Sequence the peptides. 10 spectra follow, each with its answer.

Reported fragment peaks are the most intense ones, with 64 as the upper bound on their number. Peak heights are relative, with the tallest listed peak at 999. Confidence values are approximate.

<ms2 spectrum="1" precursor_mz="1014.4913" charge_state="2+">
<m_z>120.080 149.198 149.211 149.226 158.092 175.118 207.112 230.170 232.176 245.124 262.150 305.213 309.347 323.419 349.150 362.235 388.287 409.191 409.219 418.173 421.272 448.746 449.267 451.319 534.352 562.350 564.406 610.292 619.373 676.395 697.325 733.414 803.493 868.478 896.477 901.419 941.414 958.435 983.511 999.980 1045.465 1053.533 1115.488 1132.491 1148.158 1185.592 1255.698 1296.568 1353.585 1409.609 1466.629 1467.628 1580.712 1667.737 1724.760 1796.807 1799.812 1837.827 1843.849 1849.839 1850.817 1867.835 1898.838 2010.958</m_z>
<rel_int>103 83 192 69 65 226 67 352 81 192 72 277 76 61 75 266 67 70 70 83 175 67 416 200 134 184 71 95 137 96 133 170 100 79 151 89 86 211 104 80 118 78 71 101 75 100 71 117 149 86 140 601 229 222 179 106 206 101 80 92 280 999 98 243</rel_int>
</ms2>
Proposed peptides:
1. [+304.2071]-GSLGGGYSSGGFSGGSFSR: very high, 99%
Annotated peaks: immonium F 120.080, y1-NH3 158.092, y1 175.118, y2-NH3 245.124, y2 262.150, cleaved tag 305.213, int. SGGF 349.150, b1 362.235, y3 409.219, a2 421.272, b2 449.267, a3 534.352, b3 562.350, y6 610.292, b4 619.373, b5 676.395, y7 697.325, b6 733.414, a7 868.478, b7 896.477, y9 901.419, y10-NH3 941.414, y10 958.435, b8 983.511, y11 1045.465, y12 1132.491, y15 1409.609, y16 1466.629

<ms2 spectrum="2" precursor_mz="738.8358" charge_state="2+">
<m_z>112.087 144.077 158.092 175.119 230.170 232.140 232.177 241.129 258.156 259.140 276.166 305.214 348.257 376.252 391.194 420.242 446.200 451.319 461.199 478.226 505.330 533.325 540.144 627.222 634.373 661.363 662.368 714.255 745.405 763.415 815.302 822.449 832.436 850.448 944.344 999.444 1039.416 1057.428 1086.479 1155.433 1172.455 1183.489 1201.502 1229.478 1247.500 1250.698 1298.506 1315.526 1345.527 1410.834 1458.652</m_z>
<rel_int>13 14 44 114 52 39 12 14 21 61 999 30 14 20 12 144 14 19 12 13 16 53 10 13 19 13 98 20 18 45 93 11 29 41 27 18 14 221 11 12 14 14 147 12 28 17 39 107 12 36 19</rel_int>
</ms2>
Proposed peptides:
1. [+304.2071]-DLETSC[+45.9877]SDTR: high, 90%
Annotated peaks: immonium R-NH3 112.087, y1-NH3 158.092, y1 175.119, y2-H2O 258.156, y2-NH3 259.140, y2 276.166, cleaved tag 305.214, y3 391.194, b1 420.242, y4-NH3 461.199, y4 478.226, a2 505.330, b2 533.325, y5 627.222, a3 634.373, b3 662.368, y6 714.255, b4-H2O 745.405, b4 763.415, y7 815.302, a5 822.449, b5-H2O 832.436, b5 850.448, y8 944.344, b6 999.444, y9-H2O 1039.416, y9 1057.428, b7 1086.479, b8-H2O 1183.489, b8 1201.502

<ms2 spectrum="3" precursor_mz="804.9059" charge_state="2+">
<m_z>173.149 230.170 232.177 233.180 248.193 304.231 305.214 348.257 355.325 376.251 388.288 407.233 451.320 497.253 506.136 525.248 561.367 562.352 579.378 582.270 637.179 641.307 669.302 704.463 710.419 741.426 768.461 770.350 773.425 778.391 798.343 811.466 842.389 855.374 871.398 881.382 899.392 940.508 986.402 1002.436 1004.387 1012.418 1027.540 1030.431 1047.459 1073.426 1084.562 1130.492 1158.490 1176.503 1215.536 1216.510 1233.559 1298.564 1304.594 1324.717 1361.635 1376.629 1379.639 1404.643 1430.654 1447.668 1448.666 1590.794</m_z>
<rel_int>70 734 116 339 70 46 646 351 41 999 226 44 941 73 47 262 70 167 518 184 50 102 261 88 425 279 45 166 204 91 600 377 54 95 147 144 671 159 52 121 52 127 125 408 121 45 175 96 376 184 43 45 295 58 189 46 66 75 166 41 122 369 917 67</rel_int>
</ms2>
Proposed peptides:
1. [+304.2071]-AC[+45.9877]GSETMQK[+304.2071]: high, 90%
Annotated peaks: cleaved tag 305.214, a1 348.257, b1 376.251, y1 451.320, a2 497.253, b2 525.248, y2-H2O 561.367, y2-NH3 562.352, y2 579.378, b3 582.270, a4 641.307, b4 669.302, y3 710.419, a5 770.350, b5 798.343, y4 811.466, a6 871.398, b6-H2O 881.382, b6 899.392, y5 940.508, a7 1002.436, b7-H2O 1012.418, y6 1027.540, b7 1030.431, y7 1084.562, a8 1130.492, b8 1158.490, y8 1233.559

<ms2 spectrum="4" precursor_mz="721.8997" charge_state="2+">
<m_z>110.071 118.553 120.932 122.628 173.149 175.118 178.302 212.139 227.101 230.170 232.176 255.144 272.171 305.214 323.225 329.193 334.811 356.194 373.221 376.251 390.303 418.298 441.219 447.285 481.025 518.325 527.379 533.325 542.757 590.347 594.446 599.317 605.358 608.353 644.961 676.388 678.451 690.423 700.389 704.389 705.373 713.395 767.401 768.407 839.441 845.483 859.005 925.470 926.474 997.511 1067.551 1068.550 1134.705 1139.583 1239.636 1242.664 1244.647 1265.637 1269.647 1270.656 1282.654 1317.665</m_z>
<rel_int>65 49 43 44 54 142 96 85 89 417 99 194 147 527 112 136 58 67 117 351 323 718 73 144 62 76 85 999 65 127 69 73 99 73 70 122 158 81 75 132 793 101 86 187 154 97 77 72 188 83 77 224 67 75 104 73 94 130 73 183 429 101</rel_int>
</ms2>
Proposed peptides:
1. [+304.2071]-AAASAPAPETPR: very high, 99%
Annotated peaks: y1 175.118, y2-NH3 255.144, y2 272.171, cleaved tag 305.214, y3-NH3 356.194, y3 373.221, b1 376.251, b2 447.285, b3 518.325, y5 599.317, b4 605.358, b5 676.388, prec-NH3 2+ 713.395, y7 767.401, y9 925.470, y11 1067.551

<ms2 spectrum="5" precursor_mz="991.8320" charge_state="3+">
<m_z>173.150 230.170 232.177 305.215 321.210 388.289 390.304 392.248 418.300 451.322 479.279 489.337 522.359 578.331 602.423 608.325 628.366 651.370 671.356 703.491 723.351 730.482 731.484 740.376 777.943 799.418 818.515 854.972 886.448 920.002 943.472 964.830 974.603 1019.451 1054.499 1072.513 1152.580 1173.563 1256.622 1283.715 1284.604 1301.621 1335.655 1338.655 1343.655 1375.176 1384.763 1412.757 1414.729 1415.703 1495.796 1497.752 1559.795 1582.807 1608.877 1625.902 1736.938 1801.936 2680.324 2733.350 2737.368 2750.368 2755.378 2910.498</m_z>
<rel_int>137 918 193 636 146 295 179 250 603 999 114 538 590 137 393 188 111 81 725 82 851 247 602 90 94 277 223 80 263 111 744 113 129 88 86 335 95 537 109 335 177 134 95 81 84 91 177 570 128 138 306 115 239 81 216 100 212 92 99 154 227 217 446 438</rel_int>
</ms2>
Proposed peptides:
1. [+304.2071]-SSEDK[+304.2071]QEM[+15.9949]LQTEGSQC[+45.9877]AK[+304.2071]: high, 90%
Annotated peaks: cleaved tag 305.215, b1 392.248, y1 451.322, b2 479.279, y2 522.359, b5 2+ 578.331, b3 608.325, y3 671.356, b4 723.351, y4 799.418, y5 886.448, y6 943.472, y7-H2O 1054.499, y7 1072.513, y8 1173.563, b6 1283.715, y9-NH3 1284.604, y9 1301.621, a7 1384.763, b7 1412.757, b8-CH4SO 1495.796, y11-CH4SO 1497.752, b8 1559.795, b9-CH4SO 1608.877, b10-CH4SO 1736.938

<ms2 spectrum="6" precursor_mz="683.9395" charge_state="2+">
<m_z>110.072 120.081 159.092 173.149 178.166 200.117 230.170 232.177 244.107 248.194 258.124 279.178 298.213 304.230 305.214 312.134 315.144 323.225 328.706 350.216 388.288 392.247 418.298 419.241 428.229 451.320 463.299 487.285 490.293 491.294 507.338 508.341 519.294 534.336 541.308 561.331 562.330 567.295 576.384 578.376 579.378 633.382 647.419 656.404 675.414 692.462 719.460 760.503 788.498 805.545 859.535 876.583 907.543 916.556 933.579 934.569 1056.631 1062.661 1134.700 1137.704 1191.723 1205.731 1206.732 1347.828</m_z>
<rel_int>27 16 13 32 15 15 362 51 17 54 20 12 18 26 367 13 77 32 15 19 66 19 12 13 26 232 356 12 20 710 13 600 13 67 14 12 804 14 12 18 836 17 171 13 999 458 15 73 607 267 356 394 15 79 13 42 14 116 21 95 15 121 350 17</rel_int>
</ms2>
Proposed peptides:
1. [+304.2071]-WALIAGK[+304.2071]: very high, 99%
Annotated peaks: immonium W 159.092, int. ALI 298.213, cleaved tag 305.214, y1 451.320, a1 463.299, b1 491.294, y2 508.341, a2 534.336, b2 562.330, y3 579.378, a3 647.419, b3 675.414, y4 692.462, a4 760.503, b4 788.498, y5 805.545, b5 859.535, y6 876.583, b6 916.556

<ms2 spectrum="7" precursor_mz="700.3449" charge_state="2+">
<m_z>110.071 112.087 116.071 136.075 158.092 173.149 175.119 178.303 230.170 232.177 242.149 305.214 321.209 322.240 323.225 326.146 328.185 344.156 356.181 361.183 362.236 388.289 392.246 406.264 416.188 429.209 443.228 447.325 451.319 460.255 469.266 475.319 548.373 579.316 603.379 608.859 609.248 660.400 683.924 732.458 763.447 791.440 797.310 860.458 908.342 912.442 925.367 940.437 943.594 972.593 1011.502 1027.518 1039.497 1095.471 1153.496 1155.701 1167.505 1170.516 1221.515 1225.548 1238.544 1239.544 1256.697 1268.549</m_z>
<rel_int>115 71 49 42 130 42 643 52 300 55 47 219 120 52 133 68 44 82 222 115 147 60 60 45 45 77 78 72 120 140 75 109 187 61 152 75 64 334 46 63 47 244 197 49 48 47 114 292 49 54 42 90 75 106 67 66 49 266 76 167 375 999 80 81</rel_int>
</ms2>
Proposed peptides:
1. [+304.2071]-GLQGMC[+45.9877]VGER: high, 90%
Annotated peaks: immonium R-NH3 112.087, y1-NH3 158.092, y1 175.119, cleaved tag 305.214, y3-NH3 344.156, y3 361.183, b1 362.236, y4-NH3 443.228, a2 447.325, y4 460.255, b2 475.319, b3 603.379, y5 609.248, b4 660.400, a5 763.447, b5 791.440, y7 797.310, y8-NH3 908.342, a6 912.442, y8 925.367, b6 940.437, b7 1039.497

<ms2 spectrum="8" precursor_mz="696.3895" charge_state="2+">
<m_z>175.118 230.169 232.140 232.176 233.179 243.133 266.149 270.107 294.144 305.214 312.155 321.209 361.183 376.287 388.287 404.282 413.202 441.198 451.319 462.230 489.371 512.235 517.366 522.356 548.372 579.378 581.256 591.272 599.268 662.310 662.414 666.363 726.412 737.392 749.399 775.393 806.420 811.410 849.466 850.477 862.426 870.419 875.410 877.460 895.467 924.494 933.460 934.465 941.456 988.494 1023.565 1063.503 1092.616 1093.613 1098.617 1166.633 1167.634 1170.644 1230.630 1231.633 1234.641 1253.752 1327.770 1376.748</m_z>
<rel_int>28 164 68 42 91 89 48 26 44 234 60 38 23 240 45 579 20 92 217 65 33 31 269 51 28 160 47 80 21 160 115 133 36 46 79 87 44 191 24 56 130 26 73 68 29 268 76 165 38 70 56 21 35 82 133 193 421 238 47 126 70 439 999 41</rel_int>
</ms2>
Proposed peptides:
1. [+304.2071]-VIC[+45.9877]M[+15.9949]GAK[+304.2071]: high, 90%
Annotated peaks: cleaved tag 305.214, a1 376.287, b1 404.282, y1 451.319, a2 489.371, b2 517.366, y2 522.356, y3 579.378, y4-CH4SO 662.414, b3 666.363, y4 726.412, b4-CH4SO 749.399, b5-CH4SO 806.420, y5-CH4SO 811.410, b5 870.419, y5 875.410, b6-CH4SO 877.460, y6-CH4SO 924.494, b6 941.456, y6 988.494

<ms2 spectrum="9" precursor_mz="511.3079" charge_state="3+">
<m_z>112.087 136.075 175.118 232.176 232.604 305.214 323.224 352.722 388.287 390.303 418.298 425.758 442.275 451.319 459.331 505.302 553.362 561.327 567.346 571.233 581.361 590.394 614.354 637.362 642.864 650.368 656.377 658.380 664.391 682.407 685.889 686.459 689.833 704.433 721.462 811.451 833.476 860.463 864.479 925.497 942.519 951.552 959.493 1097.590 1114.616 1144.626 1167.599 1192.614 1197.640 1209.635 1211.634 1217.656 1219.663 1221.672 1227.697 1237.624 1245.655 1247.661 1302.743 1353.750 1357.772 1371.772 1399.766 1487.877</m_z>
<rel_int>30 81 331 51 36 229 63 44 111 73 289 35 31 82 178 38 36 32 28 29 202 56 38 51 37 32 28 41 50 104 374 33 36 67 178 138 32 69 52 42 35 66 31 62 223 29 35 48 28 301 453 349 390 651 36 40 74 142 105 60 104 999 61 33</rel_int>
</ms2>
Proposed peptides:
1. [+304.2071]-LYTENK[+304.2071]R: very high, 99%
Annotated peaks: immonium R-NH3 112.087, immonium Y 136.075, y1 175.118, cleaved tag 305.214, y3-NH3 2+ 352.722, a1 390.303, b1 418.298, y4 2+ 425.758, prec-H2O 3+ 505.302, a2 553.362, b2 581.361, y2-NH3 590.394, b3 682.407, y3-NH3 704.433, y3 721.462, b4 811.451, y4-NH3 833.476, b5 925.497, y5 951.552, y6-NH3 1097.590, y6 1114.616

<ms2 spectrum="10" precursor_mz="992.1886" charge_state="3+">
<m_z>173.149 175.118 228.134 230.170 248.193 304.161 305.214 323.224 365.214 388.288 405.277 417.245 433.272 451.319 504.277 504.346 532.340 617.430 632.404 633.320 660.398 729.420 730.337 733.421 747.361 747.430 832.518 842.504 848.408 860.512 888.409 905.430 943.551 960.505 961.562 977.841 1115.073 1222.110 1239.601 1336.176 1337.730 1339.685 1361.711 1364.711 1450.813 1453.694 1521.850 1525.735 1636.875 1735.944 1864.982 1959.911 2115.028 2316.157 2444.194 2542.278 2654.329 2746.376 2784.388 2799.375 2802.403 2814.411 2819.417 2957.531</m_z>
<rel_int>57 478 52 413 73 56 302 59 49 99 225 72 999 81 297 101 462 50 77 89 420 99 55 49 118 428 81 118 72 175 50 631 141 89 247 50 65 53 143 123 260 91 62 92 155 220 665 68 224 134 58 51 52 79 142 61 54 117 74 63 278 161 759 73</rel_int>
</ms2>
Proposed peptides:
1. [+304.2071]-QVQSLTC[+45.9877]EVDALK[+304.2071]GTNESLER: high, 90%
Annotated peaks: y1 175.118, int. VQ 228.134, y2 304.161, cleaved tag 305.214, a1 405.277, y3 417.245, b1 433.272, y4 504.277, a2 504.346, b2 532.340, int. ALK[+304.2071] 617.430, a3 632.404, y5 633.320, b3 660.398, b4-H2O 729.420, y6-NH3 730.337, y6 747.361, b4 747.430, a5 832.518, b5-H2O 842.504, y7 848.408, b5 860.512, y8-NH3 888.409, y8 905.430, b6-H2O 943.551, b6 961.562, y19 2+ 1222.110, b8 1239.601, y9 1337.730, y10 1450.813, b10 1453.694, y11 1521.850, y12 1636.875, y13 1735.944, y14 1864.982, y16 2115.028, y20 2542.278

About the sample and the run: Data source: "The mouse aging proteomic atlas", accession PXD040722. Organism(s): Mus musculus. Peptides were produced with trypsin as the protease. The instrument used was Orbitrap Fusion Lumos.